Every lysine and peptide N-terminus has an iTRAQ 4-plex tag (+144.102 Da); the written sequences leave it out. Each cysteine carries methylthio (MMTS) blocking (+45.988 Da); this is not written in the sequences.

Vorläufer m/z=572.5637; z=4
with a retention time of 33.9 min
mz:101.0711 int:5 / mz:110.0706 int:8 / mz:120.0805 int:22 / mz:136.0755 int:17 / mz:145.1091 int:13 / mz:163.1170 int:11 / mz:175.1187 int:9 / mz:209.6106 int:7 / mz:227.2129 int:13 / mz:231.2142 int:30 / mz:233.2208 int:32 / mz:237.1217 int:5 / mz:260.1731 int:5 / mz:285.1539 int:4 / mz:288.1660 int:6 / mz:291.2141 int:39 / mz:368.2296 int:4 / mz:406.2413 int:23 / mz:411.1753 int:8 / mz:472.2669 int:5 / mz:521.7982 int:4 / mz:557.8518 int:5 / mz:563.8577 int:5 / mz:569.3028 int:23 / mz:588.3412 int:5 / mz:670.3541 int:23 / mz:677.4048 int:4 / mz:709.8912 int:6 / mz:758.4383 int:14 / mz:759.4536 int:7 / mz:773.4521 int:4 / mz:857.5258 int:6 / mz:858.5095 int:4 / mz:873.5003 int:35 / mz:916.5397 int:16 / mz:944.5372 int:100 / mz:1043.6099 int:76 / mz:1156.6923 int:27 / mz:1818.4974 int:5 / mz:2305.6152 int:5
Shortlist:
  EKVNNAVLFDQATYDK (prob. 0.99)
PTMs: only the fixed ones | Formula: C94[13C]9H163N24[15N]3O31 | Theoretical neutral mass: 2286.2221 Da | Matched intensity: 68% | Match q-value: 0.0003 | Observed mass: 2286.226 Da
Peaks accounted for: {"y1+": 291.21, "y2+": 406.24, "y3+": 569.30, "y3++": 285.15, "y4+": 670.35, "b4+": 759.45, "b5+": 873.50, "b6+": 944.54, "b7+": 1043.61, "b8+": 1156.69, "b10++": 709.89, "a6+": 916.54, "imm Q": 101.07, "imm F": 120.08, "imm Y": 136.08, "whole tag": 145.11}

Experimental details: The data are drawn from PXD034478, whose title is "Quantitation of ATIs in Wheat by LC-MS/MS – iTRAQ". The study's record names Triticum aestivum and Triticum turgidum subsp. durum. Digest: trypsin. Measured on Q Exactive HF.